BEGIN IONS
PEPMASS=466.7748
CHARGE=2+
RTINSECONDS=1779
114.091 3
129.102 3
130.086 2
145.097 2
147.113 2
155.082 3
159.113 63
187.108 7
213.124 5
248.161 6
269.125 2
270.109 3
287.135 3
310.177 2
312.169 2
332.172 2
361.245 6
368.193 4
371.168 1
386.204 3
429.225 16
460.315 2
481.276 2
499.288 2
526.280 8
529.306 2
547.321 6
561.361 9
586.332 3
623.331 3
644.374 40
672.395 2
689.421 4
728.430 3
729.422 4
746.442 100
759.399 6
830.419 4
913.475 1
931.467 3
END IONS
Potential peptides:
- SVGQTVITK [near certain, 99%]
Molecular formula: C40H73N11O14
Theoretical neutral mass: 931.5338 Da
Share of listed intensity explained: 64%
Bonds covered: 7 of 8
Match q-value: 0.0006
Peak labels:
- 129.102: y1-H2O
- 130.086: y1-NH3
- 147.113: y1
- 159.113: a2
- 187.108: b2
- 248.161: y2
- 269.125: GQT-H2O internal
- 287.135: GQT internal
- 361.245: y3
- 386.204: VGQT internal
- 460.315: y4
- 561.361: y5
- 672.395: y6-NH3
- 689.421: y6
- 728.430: y7-H2O
- 729.422: y7-NH3
- 746.442: y7

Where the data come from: This sample is of Homo sapiens origin. Sample details: material: primary tumor tissue (colon); clinical group: gastrointestinal stromal tumor; extract: HLA class I peptides (W6/32 immunoprecipitation). The peptides were analyzed without enzymatic digestion. Note that the instrument was Orbitrap Ascend.